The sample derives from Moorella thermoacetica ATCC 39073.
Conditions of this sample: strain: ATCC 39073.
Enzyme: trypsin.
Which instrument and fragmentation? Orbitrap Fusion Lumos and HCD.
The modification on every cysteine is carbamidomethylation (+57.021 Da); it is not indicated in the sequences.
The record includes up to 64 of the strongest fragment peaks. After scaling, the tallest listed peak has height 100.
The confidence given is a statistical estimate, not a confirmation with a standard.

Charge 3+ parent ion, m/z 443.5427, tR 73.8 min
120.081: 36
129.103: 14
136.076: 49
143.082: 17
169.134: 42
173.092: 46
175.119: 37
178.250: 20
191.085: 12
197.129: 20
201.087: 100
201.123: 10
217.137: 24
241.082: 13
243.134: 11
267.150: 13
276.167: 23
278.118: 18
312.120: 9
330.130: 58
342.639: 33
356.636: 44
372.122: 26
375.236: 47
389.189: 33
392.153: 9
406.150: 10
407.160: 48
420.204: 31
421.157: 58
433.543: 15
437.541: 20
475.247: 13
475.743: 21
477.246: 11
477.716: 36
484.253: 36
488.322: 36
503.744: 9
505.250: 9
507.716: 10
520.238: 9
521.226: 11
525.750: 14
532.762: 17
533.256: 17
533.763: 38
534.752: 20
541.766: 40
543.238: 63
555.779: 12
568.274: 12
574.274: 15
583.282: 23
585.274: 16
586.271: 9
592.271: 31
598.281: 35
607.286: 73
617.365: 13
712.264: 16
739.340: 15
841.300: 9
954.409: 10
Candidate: SMGVAVEELVTR with a calcium ion in place of two protons (+37.947 Da); the site is not settled
Estimated probability: 0.40
Precursor neutral mass: 1327.606 Da
Assignments:
y1	175.12
a2	191.09
y2	276.17
y3	375.24
prec-H2O^3	437.54
y4	488.32
y10^2	555.78
y5	617.37
b7	712.26
b8	841.30